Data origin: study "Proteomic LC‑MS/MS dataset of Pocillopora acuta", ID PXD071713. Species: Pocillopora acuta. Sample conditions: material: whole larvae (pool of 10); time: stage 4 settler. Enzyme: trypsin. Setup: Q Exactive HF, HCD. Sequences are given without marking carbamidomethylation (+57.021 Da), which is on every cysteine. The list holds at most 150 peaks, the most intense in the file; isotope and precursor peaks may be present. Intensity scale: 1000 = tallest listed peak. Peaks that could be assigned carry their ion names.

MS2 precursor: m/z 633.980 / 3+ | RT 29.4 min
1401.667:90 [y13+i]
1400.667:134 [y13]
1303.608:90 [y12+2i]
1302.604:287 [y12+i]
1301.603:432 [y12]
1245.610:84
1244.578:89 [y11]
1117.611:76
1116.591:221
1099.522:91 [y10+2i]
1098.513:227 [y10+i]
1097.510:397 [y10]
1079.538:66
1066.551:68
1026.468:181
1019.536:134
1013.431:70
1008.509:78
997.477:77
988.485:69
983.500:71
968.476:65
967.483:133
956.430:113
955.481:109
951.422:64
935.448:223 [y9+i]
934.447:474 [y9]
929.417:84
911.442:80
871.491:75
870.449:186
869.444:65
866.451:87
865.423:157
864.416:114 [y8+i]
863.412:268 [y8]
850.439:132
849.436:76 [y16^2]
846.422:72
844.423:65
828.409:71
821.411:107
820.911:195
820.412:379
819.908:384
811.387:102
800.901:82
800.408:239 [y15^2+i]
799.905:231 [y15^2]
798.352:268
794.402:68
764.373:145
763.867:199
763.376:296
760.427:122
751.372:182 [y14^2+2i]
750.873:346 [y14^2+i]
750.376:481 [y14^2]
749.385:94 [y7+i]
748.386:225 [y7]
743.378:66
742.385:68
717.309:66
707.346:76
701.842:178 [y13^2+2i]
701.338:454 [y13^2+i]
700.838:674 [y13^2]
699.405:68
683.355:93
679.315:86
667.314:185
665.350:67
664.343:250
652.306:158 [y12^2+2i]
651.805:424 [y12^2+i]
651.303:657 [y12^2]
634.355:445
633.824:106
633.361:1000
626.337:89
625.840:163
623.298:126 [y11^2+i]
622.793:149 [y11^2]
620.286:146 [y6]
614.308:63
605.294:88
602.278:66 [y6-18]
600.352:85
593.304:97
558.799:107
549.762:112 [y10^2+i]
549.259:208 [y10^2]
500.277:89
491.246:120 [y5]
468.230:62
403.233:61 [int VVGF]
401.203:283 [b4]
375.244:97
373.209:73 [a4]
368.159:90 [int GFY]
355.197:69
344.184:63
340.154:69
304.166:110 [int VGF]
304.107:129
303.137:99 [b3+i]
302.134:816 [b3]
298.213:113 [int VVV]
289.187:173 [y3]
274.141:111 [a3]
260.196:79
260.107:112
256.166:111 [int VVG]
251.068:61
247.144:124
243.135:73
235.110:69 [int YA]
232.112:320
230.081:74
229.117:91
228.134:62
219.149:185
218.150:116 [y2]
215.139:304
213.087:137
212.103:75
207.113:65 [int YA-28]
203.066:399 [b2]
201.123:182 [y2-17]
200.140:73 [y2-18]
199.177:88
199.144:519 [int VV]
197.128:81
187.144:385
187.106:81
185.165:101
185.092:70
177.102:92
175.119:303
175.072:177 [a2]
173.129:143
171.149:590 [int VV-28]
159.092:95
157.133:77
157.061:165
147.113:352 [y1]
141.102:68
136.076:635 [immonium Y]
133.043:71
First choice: SDVVVVGFYADKESDAAK [99%]
Calculated monoisotopic mass: 1898.9262 Da
Intensity explained: 52%
Measured neutral mass: 1898.918 Da
Order not fixed by the main ion series: S1-D2, S14-D15